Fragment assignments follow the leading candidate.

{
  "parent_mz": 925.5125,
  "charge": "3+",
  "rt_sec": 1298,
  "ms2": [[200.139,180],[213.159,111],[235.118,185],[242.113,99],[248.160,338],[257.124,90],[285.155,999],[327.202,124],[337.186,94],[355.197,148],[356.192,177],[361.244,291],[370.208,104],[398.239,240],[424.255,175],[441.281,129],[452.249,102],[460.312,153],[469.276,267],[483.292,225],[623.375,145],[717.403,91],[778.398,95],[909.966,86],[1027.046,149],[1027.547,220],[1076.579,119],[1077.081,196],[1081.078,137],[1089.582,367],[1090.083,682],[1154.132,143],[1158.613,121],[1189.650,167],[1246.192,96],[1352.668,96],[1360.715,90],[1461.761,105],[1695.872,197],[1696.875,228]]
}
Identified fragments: 200.14 internal AK, 213.16 internal VL, 235.12 internal PH, 242.11 internal PGS, 248.16 y2, 285.16 b3, 355.20 internal PGSI, 361.24 y3, 370.21 internal KPGS, 398.24 b4, 441.28 a5, 452.25 b5-NH3, 460.31 y4, 469.28 b5, 483.29 internal PGSIK, 623.38 y5, 1027.05 b19(2+), 1027.55 b19(2+) M+1, 1076.58 b20(2+), 1077.08 b20(2+) M+1, 1081.08 y19-NH3(2+), 1089.58 y19(2+), 1090.08 y19(2+) M+1, 1360.72 y11, 1461.76 y12, 1695.87 y14, 1696.88 y14 M+1
Matches:
- GQVLAKPGSIKPHTYFEAQVYVLTK	secure
Modifications: none
Formula: C130H204N32O35
Monoisotopic mass: 2773.5167 Da
Precursor mass error: -0.4 ppm
Bonds covered: 12 of 24
Protein: Elongation factor Tu (tuf, A3DJ00)
Taxon: Acetivibrio thermocellus
Order taken from the database: G1-V3, P7-K11, P12-H13, Y15-Q19, T24-K25

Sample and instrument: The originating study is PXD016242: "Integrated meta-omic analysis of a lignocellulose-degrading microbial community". Experimental condition: organism: SEM1b microbial consortium (Ruminiclostridium thermocellum, Coprothermobacter proteolyticus, Methanothermobacter thermautotrophicus and others); material: cells from culture; medium: spruce cellulose medium; time: 13 h. Digested with trypsin. Peptides were fragmented with HCD and the spectra were recorded on Q Exactive.